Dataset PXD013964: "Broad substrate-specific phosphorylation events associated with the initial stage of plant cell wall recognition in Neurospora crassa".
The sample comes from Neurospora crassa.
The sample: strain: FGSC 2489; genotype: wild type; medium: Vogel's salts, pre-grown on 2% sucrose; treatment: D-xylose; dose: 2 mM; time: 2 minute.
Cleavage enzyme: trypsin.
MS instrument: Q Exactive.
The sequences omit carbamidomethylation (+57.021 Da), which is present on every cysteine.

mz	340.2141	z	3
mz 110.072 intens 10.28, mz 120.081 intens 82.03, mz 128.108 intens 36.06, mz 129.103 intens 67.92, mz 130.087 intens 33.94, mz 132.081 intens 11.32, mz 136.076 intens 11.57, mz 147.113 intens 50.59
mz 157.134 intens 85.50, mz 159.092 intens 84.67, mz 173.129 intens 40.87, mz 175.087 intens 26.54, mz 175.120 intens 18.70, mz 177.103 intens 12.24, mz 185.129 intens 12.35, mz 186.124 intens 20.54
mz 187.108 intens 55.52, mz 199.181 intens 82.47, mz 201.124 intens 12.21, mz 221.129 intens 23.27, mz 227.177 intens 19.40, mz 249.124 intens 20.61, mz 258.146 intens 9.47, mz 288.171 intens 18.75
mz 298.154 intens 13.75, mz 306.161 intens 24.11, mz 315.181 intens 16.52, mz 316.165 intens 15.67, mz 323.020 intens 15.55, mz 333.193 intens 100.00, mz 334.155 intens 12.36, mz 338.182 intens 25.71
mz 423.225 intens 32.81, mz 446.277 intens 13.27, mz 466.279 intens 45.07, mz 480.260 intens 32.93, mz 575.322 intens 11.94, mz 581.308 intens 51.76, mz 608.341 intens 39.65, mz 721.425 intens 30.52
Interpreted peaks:
147.113	y1 +K
423.225	y3 +FE
608.341	y5 +GK
721.425	y6 +L
185.129	b2 +AL
129.103	y1-H2O
130.087	y1-NH3
258.146	y2-H2O
157.134	a2
333.193	GKF internal
446.277	LGKF internal
120.081	immonium F
Match: ALILGKFEK (confidence 99%)
Precursor mass error: -1.8 ppm; Backbone bonds with an ion: 5 of 8; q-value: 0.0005; Order not fixed by the main ion series: A1-L2, G5-K6, F7-E8